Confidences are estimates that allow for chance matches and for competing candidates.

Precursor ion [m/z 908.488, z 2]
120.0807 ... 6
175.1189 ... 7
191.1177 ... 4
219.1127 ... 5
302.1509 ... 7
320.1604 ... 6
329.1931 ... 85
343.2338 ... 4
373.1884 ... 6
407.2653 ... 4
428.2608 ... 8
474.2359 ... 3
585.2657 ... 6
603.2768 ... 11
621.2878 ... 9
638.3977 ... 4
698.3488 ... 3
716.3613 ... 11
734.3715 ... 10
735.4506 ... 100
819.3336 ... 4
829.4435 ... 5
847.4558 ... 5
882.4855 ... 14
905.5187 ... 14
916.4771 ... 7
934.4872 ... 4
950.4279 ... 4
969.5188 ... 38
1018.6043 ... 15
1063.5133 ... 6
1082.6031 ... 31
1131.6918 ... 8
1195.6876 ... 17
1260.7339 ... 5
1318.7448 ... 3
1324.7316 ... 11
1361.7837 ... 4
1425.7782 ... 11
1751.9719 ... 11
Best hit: AFTATEILSM(ox)PPLVPGR [0.99]
Mods: oxidation on M10; Elemental formula: C82H134N20O24S; Monoisotopic mass: 1814.9601 Da; Bonds covered: 13 of 16; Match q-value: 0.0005; Stretches of unproven order: A1-F2, P12-L13, P15-G16
Interpreted peaks: 735.45 y7, 329.19 y3, 969.52 y9, 1082.60 y10, 1195.69 y11, 1018.60 y10-CH4SO, 882.49 y8, 905.52 y9-CH4SO, 1324.73 y12, 716.36 b7-H2O, 603.28 b6-H2O, 1425.78 y13, 734.37 b7, 621.29 b6, 428.26 y4, 1131.69 y11-CH4SO, 175.12 y1, 302.15 b3-H2O, 916.48 b9-H2O, 373.19 b4-H2O, 120.08 F immonium, 320.16 b3, 1063.51 b10-H2O, 847.46 b8, 829.44 b8-H2O, 219.11 b2, 1260.73 y12-CH4SO, 1361.78 y13-CH4SO, 638.40 y6, 407.27 internal PPLV, 934.49 b9, 191.12 a2, 474.24 b5-H2O

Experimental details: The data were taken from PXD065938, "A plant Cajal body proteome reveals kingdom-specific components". The sample was prepared from Nicotiana benthamiana. The study isolates plant Cajal bodies from Nicotiana benthamiana leaves by fluorescence-activated nuclei and particle sorting of coilin-GFP-labelled particles and profiles them by label-free proteomics against nuclear input and negative-control samples. TurboID proximity labelling with Cajal body proteins as baits, against free TurboID, complements the isolated proteome. The deposited runs are search-engine peak list partitions, each pooling spectra from all samples of one experiment. Recorded for this sample: material: leaf nuclear fractions and isolated Cajal bodies; extract: fluorescence-activated sorted nuclei and particles, crosslink reversed; method: label-free, Orbitrap Exploris 480, top20 HCD; pooled peak list. The proteins were cleaved with trypsin. Fragment peaks have been charge-reduced to 1+ wherever their charge could be determined.